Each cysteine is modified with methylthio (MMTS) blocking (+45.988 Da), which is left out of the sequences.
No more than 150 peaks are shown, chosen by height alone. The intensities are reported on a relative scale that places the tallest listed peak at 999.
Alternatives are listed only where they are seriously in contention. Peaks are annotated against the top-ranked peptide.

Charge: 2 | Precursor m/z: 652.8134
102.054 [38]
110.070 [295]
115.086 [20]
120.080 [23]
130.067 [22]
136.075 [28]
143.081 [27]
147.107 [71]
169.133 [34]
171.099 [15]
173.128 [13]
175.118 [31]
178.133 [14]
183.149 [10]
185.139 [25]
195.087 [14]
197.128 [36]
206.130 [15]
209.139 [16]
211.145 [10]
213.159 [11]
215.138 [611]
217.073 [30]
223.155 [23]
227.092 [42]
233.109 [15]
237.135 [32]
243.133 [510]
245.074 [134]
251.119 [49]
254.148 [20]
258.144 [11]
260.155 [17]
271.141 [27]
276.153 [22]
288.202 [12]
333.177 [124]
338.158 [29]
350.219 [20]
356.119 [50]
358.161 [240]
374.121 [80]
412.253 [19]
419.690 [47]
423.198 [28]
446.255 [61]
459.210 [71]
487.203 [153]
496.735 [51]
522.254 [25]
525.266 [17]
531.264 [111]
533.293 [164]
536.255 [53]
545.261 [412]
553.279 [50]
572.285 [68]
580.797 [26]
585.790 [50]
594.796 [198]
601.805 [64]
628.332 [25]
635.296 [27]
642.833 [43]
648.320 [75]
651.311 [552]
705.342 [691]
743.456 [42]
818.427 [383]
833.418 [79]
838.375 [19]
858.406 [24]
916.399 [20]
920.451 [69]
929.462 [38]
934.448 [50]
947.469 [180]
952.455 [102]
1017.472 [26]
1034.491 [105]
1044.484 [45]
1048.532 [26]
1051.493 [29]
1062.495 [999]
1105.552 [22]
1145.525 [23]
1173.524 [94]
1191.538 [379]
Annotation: y10 = 1062.495, y7 = 705.342, a2 = 215.138, b2 = 243.133, y8 = 818.427, y11 = 1191.538, b3 = 358.161, y9 = 947.469, y5 = 533.293, b4 = 487.203, y3 = 333.177, y11-H2O = 1173.524, internal-EN[Deamidated]E = 374.121, y6 = 648.320, a4 = 459.210, y10-H2O = 1044.484, immonium E = 102.054, y9-H2O = 929.462, y2 = 276.153, y2-H2O = 258.144
Candidate: IEN[Deamidated]ELGDSLGEK (almost certain)
Modifications: deamidation on N3; Elemental formula: C54H89N13O24; Monoisotopic mass: 1303.6143 Da; Explained intensity: 56%; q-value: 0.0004; Measured neutral mass: 1303.612 Da; Order not fixed by the main ion series: S8-L9, E11-K12

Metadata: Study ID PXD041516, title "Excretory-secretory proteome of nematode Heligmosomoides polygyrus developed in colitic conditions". Sample organism: Heligmosomoides polygyrus bakeri. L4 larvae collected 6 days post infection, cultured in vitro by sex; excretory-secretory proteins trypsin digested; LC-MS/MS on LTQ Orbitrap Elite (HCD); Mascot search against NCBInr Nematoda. Recorded for this sample: material: excretory-secretory products; time: L4 stage (6 days post infection). enzyme=trypsin. Data acquired on LTQ Orbitrap Elite.